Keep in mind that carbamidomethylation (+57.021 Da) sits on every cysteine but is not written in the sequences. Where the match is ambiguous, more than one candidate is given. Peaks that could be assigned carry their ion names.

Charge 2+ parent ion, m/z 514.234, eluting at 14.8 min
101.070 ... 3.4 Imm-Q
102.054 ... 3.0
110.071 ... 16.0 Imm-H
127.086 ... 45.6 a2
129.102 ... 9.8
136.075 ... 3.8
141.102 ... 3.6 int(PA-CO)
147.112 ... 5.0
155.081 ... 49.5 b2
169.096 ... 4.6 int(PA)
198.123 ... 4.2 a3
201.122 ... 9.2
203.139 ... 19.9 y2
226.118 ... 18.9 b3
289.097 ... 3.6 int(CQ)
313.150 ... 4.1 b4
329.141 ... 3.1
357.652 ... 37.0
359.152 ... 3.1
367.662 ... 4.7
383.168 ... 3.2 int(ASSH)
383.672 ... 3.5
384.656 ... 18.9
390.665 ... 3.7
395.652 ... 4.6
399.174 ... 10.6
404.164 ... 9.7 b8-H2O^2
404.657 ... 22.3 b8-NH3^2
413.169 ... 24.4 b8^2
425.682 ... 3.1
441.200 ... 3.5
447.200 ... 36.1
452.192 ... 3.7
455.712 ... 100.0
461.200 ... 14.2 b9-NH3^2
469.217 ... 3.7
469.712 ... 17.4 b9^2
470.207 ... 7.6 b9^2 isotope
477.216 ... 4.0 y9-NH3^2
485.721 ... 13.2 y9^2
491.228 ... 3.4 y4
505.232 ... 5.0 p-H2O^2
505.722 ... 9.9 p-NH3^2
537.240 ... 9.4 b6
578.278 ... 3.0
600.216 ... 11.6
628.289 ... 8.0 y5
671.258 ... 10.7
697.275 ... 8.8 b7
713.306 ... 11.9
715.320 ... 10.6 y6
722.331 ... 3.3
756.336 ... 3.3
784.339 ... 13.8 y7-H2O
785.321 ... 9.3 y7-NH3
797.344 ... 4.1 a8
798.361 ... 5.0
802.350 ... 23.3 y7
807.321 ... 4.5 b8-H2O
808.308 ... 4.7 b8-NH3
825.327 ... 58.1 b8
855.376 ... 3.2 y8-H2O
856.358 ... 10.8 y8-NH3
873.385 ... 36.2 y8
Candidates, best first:
1. GPASSHCQLA, very high
Modified residues: only the fixed ones
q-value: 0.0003
Precursor neutral mass: 1026.453 Da
Order taken from the database: none

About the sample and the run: Instrument used: Orbitrap Fusion ETD. Fragmentation used: HCD. The sample consists of synthetic peptides.